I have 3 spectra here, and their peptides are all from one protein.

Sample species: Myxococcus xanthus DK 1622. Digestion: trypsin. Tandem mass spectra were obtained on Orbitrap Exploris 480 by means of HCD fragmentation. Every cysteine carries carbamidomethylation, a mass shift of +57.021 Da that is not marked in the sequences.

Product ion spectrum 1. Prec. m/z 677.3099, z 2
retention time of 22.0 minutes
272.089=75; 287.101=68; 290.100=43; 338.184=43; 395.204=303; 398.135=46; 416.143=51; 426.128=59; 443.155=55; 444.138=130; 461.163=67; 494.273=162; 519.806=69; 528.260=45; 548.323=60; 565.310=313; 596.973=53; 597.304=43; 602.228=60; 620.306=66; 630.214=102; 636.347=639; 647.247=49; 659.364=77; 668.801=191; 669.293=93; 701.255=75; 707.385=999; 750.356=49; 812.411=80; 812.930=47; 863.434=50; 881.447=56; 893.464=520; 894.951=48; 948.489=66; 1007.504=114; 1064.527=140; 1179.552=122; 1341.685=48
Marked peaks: 338.184 y2 +YR, 395.204 y3 +G, 494.273 y4 +V, 565.310 y5 +A, 636.347 y6 +A, 707.385 y7 +A, 893.464 y8 +W, 1007.504 y9 +N, 1064.527 y10 +G, 1179.552 y11 +D, 290.100 b3 +SSD, 461.163 b5 +GN, 647.247 b6 +W, 272.089 b3-H2O, 443.155 b5-H2O, 444.138 b5-NH3, 630.214 b6-NH3, 701.255 b7-NH3, 668.801 precursor-NH3 2+, 287.101 DGN internal
Proposed sequence: SSDGNWAAAVGYR
Estimated confidence: firm
Lower-ranked matches: none

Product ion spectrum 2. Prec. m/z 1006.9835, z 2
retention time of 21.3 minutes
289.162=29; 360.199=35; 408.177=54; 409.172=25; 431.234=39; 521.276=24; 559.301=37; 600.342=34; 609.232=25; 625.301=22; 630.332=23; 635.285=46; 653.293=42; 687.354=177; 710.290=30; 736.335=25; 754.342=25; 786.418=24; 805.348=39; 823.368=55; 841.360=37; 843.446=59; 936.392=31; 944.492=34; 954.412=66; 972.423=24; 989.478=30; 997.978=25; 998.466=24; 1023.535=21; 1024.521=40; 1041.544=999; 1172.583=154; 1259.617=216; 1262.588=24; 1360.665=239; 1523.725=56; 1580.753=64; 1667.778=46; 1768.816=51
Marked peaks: 289.162 y2 +NR, 360.199 y3 +A, 431.234 y4 +A, 559.301 y5 +Q, 630.332 y6 +A, 687.354 y7 +G, 786.418 y8 +V, 843.446 y9 +G, 944.492 y10 +T, 1041.544 y11 +P, 521.276 y11 2+, 1172.583 y12 +M, 1259.617 y13 +S, 1360.665 y14 +T, 1523.725 y15 +Y, 1580.753 y16 +G, 1667.778 y17 +S, 1768.816 y18 +T, 653.293 b6, 754.342 b7 +T, 972.423 b9 +SM, 1023.535 y11-H2O, 1024.521 y11-NH3, 635.285 b6-H2O, 736.335 b7-H2O, 823.368 b8-H2O, 954.412 b9-H2O, 625.301 a6, 997.978 precursor-H2O 2+, 998.466 precursor-NH3 2+, 409.172 TSGY internal
Proposed sequence: IMTSGYTSMPTGVGAQAANR
Estimated confidence: firm
Lower-ranked matches: none

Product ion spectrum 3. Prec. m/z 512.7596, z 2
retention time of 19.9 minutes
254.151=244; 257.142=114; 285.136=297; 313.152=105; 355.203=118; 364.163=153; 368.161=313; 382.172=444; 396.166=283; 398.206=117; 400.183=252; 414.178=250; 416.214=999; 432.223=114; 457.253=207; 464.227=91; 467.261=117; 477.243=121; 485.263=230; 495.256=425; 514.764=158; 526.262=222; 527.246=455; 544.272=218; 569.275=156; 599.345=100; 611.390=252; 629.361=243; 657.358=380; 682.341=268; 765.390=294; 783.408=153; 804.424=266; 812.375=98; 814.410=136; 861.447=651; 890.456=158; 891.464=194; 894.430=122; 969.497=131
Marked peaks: 416.214 y4, 544.272 y5 +Q, 657.358 y6 +I, 804.424 y7 +F, 861.447 y8 +G, 368.161 b3 +YGF, 398.206 y4-H2O, 526.262 y5-H2O, 527.246 y5-NH3
Proposed sequence: YGFIQPDGK
Estimated confidence: firm
Lower-ranked matches: none

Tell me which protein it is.
Conserved domain protein (MXAN_5024, Q1D2E4).

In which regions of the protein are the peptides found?
YGFIQPDGK (168-176), IMTSGYTSMPTGVGAQAANR (177-196), SSDGNWAAAVGYR (361-373).

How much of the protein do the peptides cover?
Of the 493 residues in the protein, the peptides cover 42, or 9%.